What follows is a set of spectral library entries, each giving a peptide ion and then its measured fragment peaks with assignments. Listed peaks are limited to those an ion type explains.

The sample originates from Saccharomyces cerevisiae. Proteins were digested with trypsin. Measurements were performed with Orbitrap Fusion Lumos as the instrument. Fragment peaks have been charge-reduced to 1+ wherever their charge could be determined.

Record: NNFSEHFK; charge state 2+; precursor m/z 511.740
201.098	8	a(2)
212.067	32	b(2)-NH3
229.093	40	b(2)
294.182	26	y(2)
354.142	18	int SEH
376.161	8	b(3)
431.241	20	y(3)
446.205	11	y(7)-NH3 2+
501.210	19	int FSEH
503.225	28	p-NH3 2+
542.273	10	y(4)-H2O
560.285	11	y(4)
647.316	80	y(5)
712.272	7	b(6)-NH3
794.385	100	y(6)
891.401	11	y(7)-NH3
908.429	18	y(7)
Posterior probability: 99%

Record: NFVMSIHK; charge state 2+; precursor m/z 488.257
219.150	11	int FV-CO
234.124	100	a(2)
245.092	5	b(2)-NH3
247.145	4	int FV
262.119	30	b(2)
266.162	19	y(2)-H2O
284.172	39	y(2)
338.183	6	int SIH
361.188	21	b(3)
397.255	4	y(3)
431.236	6	y(7) 2+
469.224	14	int MSIH
484.289	21	y(4)
597.319	9	y(5)-H2O
615.329	80	y(5)
696.386	5	y(6)-H2O
714.398	86	y(6)
861.468	16	y(7)
Posterior probability: 99%

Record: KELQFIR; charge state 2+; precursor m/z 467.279
240.134	10	b(2)-H2O
241.118	6	b(2)-NH3
242.150	3	int LQ
258.145	3	b(2)
271.177	2	y(2)-NH3
288.203	3	y(2)
353.182	2	int ELQ-H2O
353.219	2	b(3)-H2O
354.202	2	b(3)-NH3
371.193	2	int ELQ
371.230	2	b(3)
389.219	2	int LQF
418.245	4	y(3)-NH3
435.272	11	y(3)
458.275	1	p-H2O 2+
482.263	1	b(4)-NH3
518.261	1	int ELQF
545.320	2	y(4)-H2O
546.305	4	y(4)-NH3
563.331	21	y(4)
629.330	1	b(5)-NH3
646.355	1	b(5)
659.388	2	y(5)-NH3
676.415	81	y(5)
787.446	7	y(6)-H2O
788.435	3	y(6)-NH3
805.457	100	y(6)
933.552	32	p
Posterior probability: 99%